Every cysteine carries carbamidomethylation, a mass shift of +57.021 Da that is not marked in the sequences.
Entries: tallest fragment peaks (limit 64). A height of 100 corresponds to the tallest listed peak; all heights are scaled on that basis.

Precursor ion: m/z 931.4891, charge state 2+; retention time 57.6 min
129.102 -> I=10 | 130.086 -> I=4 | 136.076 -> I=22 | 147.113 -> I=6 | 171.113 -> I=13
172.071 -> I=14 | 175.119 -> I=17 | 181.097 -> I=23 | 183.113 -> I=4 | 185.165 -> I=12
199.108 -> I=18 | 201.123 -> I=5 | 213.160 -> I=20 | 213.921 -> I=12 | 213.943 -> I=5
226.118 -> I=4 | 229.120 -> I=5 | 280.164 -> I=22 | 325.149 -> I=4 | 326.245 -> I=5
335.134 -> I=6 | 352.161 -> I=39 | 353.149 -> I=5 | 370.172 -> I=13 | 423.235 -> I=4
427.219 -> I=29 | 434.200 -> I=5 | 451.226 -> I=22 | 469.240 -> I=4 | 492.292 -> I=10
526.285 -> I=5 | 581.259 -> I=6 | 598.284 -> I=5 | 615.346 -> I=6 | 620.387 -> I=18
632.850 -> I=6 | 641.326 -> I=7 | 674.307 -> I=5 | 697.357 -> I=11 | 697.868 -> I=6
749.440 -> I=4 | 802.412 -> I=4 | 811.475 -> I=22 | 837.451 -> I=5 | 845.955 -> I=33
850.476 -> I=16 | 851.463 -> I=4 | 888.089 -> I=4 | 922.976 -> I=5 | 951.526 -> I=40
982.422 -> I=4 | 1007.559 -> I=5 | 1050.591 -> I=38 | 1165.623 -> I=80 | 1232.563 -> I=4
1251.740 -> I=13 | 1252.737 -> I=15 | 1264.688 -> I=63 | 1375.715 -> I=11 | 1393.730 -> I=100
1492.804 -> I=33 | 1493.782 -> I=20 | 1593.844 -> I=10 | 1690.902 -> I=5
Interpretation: GNPTVEVDVTTEKGLFR
Estimated confidence: 99%
Lower-ranked matches: none
Mods: none
Elemental formula: C81H132N22O28
Calculated monoisotopic mass: 1860.9581 Da
Precursor mass error: +3.0 ppm
Backbone bonds with an ion: 12 of 16
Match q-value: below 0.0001
Protein match: Enolase (DPMN_159151, A0A9D4IQG2)
Observed mass: 1860.964 Da
Peak annotations: 171.11 [int(GL)], 172.07 [b2], 175.12 [y1], 181.10 [int(PT-H2O)], 183.11 [int(TV-H2O)], 199.11 [int(PT)], 201.12 [int(TV)], 229.12 [int(VE)], 352.16 [b4-H2O], 353.15 [b4-NH3], 370.17 [b4], 427.22 [int(PTVE)], 451.23 [b5-H2O], 469.24 [b5], 492.29 [y4], 526.29 [int(PTVEV)], 581.26 [b6-NH3], 598.28 [b6], 620.39 [y5], 632.85 [y11++], 697.36 [b7], 845.96 [y15++], 850.48 [y7], 922.98 [parent-NH3++], 951.53 [y8], 1050.59 [y9], 1165.62 [y10], 1264.69 [y11], 1375.72 [y12-H2O], 1393.73 [y12], 1492.80 [y13], 1593.84 [y14], 1690.90 [y15]

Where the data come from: Biological source: Dreissena polymorpha. The digesting enzyme was trypsin. Spectra were acquired on Q Exactive HF.